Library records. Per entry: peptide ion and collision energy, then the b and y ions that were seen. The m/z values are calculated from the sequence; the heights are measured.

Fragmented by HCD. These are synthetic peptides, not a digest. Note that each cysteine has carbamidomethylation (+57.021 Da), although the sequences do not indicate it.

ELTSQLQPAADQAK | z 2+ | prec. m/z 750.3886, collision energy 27
218.150 2 y2+
243.134 9 b2+
344.182 5 b3+
346.208 5 y3+
461.235 6 y4+
532.273 6 y5+
559.272 6 b5+
603.310 3 y6+
629.325 3 y12++
672.356 8 b6+
700.362 100 y7+
800.415 6 b7+
828.421 21 y8+
941.505 30 y9+
1069.564 8 y10+
1156.596 16 y11+
1257.643 10 y12+

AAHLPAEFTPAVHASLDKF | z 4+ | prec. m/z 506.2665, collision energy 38
166.086 16 y1+
245.642 6 b5++
273.145 2 y7+++
280.140 100 b3+
294.181 16 y2+
345.682 4 b7++
362.198 7 y10+++
393.224 73 b4+
409.208 22 y3+
448.235 4 b13+++
458.748 5 y8++
490.277 9 b5+
494.267 8 y9++
522.292 3 y4+
542.793 33 y10++
561.314 23 b6+
593.317 5 y11++
609.324 9 y5+
680.361 12 y6+
690.357 28 b7+
817.420 15 y7+
837.425 8 b8+
916.489 6 y8+
987.526 5 y9+
1084.579 6 y10+

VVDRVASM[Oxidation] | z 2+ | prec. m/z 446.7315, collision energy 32
166.053 100 y1+
199.144 7 b2+
253.085 16 y2+
364.208 12 b7++
470.272 9 b4+
569.341 8 b5+
579.292 9 y5+
640.378 15 b6+
694.319 59 y6+
727.410 18 b7+
793.387 23 y7+

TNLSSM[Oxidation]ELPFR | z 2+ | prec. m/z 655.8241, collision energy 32
175.119 9 y1+
216.098 100 b2+
322.187 3 y2+
329.182 12 b3+
404.705 1 y6++
416.214 4 b4+
419.240 58 y3+
448.221 2 y7++
532.324 18 y4+
548.279 2 y9++
661.367 14 y5+
779.324 1 b7+
808.402 8 y6+
895.434 22 y7+
982.466 39 y8+
1095.550 13 y9+

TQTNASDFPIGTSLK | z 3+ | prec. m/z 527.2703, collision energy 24
147.113 2 y1+
230.114 7 b2+
331.161 2 b3+
358.221 100 y7++
431.755 8 y8++
445.204 2 b4+
505.298 10 y5+
516.241 10 b5+
603.273 2 b6+
618.382 14 y6+
715.435 37 y7+
718.300 49 b7+
862.503 1 y8+
865.369 14 b8+

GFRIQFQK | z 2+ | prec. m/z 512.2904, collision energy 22
147.113 73 y1+
205.097 4 b2+
275.171 20 y2+
301.674 4 b5++
361.198 19 b3+
375.208 14 b6++
422.240 29 y3+
439.238 36 b7++
474.282 7 b4+
550.298 8 y4+
602.341 58 b5+
663.382 11 y5+
749.409 50 b6+
877.468 100 b7+

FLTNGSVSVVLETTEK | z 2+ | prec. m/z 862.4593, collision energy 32
147.113 13 y1+
261.160 63 b2+
276.155 9 y2+
362.207 13 b3+
377.203 18 y3+
478.251 48 y4+
533.272 5 b5+
607.293 37 y5+
620.304 2 b6+
720.377 51 y6+
819.446 56 y7+
918.514 25 y8+
1005.546 100 y9+
1104.615 38 y10+
1191.647 23 y11+
1248.668 44 y12+
1362.711 26 y13+
1463.759 33 y14+

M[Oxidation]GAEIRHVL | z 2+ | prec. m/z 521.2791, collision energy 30
132.102 50 y1+
205.064 41 b2+
231.170 32 y2+
276.101 31 b3+
368.229 15 y3+
405.144 13 b4+
406.198 100 b7++
419.251 14 y7++
455.732 85 b8++
524.330 29 y4+
637.414 38 y5+
674.329 20 b6+
766.457 50 y6+
811.388 65 b7+
837.494 24 y7+
894.516 32 y8+

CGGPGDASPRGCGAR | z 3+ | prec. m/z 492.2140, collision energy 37
175.119 14 y1+
218.059 23 b2+
275.081 24 b3+
303.178 2 y3+
387.195 10 y7++
430.711 10 y8++
466.230 100 y9++
520.230 10 y5+
523.743 20 y10++
552.254 63 y11++
600.781 65 y12++
629.291 56 y13++
657.802 62 y14++

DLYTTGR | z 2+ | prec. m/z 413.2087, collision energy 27
175.119 2 y1+
229.118 17 b2+
232.140 3 y2+
299.153 4 y5++
333.188 14 y3+
392.182 1 b3+
434.236 51 y4+
597.299 100 y5+

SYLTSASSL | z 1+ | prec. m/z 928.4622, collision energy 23
251.103 10 b2+
306.166 12 y3+
364.187 23 b3+
377.203 5 y4+
464.235 39 y5+
465.234 40 b4+
552.266 22 b5+
565.283 66 y6+
623.304 100 b6+
678.367 35 y7+
710.336 67 b7+
797.368 36 b8+

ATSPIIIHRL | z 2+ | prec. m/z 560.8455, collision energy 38
132.102 3 y1+
173.092 7 b2+
288.203 11 y2+
326.219 3 y5++
382.761 2 y6++
425.262 35 y3+
431.287 9 y7++
474.803 1 y8++
538.346 72 y4+
651.430 100 y5+
764.514 38 y6+
861.567 47 y7+
948.599 19 y8+
1049.647 1 y9+

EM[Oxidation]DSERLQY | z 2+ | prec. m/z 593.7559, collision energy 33
182.081 44 y1+
277.085 8 b2+
310.140 13 y2+
423.224 6 y3+
579.325 18 y4+
708.367 22 y5+
764.288 5 b6+
795.400 49 y6+
877.372 7 b7+
910.427 100 y7+
1005.431 5 b8+

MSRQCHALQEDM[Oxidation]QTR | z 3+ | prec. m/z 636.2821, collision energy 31
175.119 6 y1+
276.167 3 y2+
375.181 2 b3+
400.668 68 b6++
404.225 3 y3+
436.187 100 b7++
462.198 2 y7++
492.729 38 b8++
503.239 3 b4+
518.740 2 y8++
551.261 11 y4+
556.758 25 b9++
621.279 11 b10++
622.788 3 y10++
663.270 12 b5+
666.288 12 y5+
678.793 11 b11++
752.310 2 b12++
795.330 23 y6+
800.329 18 b6+
816.340 1 b13++
871.366 11 b7+
888.399 4 y14++
923.389 28 y7+
984.450 7 b8+
1036.473 20 y8+
1107.510 7 y9+